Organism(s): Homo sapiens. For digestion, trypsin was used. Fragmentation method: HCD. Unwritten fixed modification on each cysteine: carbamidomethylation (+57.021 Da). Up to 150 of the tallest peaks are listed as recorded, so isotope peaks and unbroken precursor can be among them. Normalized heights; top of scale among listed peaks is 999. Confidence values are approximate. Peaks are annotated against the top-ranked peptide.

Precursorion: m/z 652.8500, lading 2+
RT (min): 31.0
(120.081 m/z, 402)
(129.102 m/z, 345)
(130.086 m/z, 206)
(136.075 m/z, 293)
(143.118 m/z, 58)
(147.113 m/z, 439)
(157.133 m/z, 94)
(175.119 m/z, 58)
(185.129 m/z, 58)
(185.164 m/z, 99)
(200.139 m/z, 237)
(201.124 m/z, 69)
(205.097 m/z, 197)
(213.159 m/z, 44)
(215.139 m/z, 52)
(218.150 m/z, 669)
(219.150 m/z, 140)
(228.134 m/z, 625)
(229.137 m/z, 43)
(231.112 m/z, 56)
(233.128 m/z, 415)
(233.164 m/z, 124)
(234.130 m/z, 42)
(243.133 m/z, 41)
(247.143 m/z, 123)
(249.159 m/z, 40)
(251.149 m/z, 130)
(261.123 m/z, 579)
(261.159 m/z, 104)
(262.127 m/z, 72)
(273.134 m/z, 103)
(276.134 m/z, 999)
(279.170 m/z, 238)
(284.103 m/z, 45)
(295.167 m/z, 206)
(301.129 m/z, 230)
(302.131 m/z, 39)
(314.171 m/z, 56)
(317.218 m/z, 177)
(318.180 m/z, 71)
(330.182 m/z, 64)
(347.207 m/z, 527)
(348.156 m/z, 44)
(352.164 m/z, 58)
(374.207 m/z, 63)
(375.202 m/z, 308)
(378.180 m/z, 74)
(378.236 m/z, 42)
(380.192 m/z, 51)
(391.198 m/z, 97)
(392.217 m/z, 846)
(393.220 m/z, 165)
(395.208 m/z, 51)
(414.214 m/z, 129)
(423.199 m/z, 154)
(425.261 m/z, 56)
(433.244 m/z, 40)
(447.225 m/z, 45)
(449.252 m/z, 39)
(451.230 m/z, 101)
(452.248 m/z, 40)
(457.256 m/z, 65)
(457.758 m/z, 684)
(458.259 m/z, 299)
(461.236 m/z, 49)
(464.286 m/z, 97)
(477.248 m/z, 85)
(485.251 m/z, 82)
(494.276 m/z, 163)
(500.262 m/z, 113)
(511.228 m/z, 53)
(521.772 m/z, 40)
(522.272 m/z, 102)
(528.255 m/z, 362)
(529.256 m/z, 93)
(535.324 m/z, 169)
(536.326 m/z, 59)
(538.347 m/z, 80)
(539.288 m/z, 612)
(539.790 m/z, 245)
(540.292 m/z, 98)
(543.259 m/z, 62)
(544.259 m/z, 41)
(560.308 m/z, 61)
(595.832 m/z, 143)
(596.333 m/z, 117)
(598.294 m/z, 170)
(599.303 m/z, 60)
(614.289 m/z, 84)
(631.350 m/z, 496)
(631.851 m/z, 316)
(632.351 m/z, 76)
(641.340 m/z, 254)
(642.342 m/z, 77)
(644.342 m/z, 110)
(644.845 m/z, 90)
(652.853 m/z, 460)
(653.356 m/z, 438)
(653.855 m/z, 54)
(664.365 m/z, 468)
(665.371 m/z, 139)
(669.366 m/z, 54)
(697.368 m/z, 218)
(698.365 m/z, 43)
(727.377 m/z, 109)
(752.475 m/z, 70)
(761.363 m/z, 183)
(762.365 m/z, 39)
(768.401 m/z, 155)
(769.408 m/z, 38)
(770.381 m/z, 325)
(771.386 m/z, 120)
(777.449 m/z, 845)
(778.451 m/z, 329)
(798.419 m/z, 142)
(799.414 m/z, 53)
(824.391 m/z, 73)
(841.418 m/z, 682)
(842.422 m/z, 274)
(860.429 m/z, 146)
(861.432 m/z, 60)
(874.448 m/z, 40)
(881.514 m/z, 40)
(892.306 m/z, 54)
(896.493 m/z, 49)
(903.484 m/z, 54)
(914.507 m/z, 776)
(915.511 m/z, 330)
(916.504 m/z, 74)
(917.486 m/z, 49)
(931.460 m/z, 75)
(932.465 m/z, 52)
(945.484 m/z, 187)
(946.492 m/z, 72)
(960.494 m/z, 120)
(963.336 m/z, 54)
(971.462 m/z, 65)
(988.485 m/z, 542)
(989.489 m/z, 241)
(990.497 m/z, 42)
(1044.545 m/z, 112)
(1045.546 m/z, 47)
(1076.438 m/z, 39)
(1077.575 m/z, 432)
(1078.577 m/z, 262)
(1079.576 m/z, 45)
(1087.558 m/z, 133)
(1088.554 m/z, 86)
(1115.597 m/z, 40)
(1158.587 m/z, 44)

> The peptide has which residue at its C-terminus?
K, lysine.

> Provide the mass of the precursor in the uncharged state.
1303.685 Da, from (m/z − 1.00728) × 2.

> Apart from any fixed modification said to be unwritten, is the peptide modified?
Yes. Modification entry: carbamylation on the N-terminus.

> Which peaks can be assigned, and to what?
147.113 (y1+), 218.150 (y2+), 317.218 (y3+), 464.286 (y4+), 535.324 (y5+), 664.365 (y6+), 777.449 (y7+), 914.507 (y8+), 457.758 (y8++), 1077.575 (y9+), 539.288 (y9++), 595.832 (y10++), 228.134 (b2+), 391.198 (b3+), 528.255 (b4+), 641.340 (b5+), 770.381 (b6+), 841.418 (b7+), 988.485 (b8+), 1087.558 (b9+), 1158.587 (b10+), 129.102 (y1-H2O+), 130.086 (y1-NH3+), 201.124 (y2-NH3+), 896.493 (y8-H2O+), 200.139 (a2+), 500.262 (a4+), 960.494 (a8+), 644.342 (precursor-NH3++), 652.853 (precursor++), 215.139 (internal LE-CO), 219.150 (internal FV-CO), 243.133 (internal LE), 247.143 (internal FV), 251.149 (internal HL), 273.134 (internal YH-CO), 301.129 (internal YH), 314.171 (internal LEA), 318.180 (internal AFV), 348.156 (internal EAF), 380.192 (internal HLE), 414.214 (internal IYH), 447.225 (internal EAFV), 451.230 (internal HLEA), 461.236 (internal LEAF), 543.259 (internal YHLE), 120.081 (immonium F), 136.075 (immonium Y), 229.137 (b2+ isotope), 302.131 (internal YH isotope), 458.259 (y8++ isotope), 529.256 (b4+ isotope), 536.326 (y5+ isotope), 539.790 (y9++ isotope), 540.292 (y9++ 2nd isotope), 544.259 (internal YHLE isotope), 596.333 (y10++ isotope), 642.342 (b5+ isotope), 644.845 (precursor-NH3++ isotope), 653.356 (precursor++ isotope), 653.855 (precursor++ 2nd isotope), 665.371 (y6+ isotope), 771.386 (b6+ isotope), 778.451 (y7+ isotope), 842.422 (b7+ isotope), 915.511 (y8+ isotope), 989.489 (b8+ isotope), 990.497 (b8+ 2nd isotope), 1078.577 (y9+ isotope), 1079.576 (y9+ 2nd isotope), 1088.554 (b9+ isotope)

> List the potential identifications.
- [Carbamyl]-AIYHLEAFVAK, 0.90

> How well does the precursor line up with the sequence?
By calculation the m/z is 652.8535, which means an error of -5.4 ppm.

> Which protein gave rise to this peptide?
Replication factor C subunit 3 (RFC3, P40938), residues 328 to 338.